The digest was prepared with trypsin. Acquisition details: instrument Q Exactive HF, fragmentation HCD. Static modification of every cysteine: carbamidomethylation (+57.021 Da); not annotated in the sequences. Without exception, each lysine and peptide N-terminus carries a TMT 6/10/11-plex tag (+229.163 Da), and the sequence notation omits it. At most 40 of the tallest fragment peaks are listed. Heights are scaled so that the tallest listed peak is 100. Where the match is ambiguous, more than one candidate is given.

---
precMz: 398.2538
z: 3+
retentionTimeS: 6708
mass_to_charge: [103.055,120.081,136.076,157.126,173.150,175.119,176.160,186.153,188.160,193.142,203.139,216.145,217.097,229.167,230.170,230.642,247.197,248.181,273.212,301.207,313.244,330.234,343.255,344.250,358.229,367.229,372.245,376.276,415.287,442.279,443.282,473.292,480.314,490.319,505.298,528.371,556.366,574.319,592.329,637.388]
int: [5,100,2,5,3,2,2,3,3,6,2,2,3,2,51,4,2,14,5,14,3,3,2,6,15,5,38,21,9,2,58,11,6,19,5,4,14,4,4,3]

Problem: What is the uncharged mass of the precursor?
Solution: It is 1191.740 Da, since (m/z − 1.00728) × 3 gives that value.

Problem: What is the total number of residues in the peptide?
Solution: A total of 7 residues.

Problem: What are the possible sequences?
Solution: AAALFNK 0.99

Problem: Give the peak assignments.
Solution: 376.276 = y1, 490.319 = y2, 637.388 = y3, 301.207 = b1, 372.245 = b2, 443.282 = b3, 556.366 = b4, 473.292 = y2-NH3, 367.229 = y4-NH3^2+, 273.212 = a1, 344.250 = a2, 415.287 = a3, 528.371 = a4, 120.081 = Imm-F, 230.170 = cleaved tag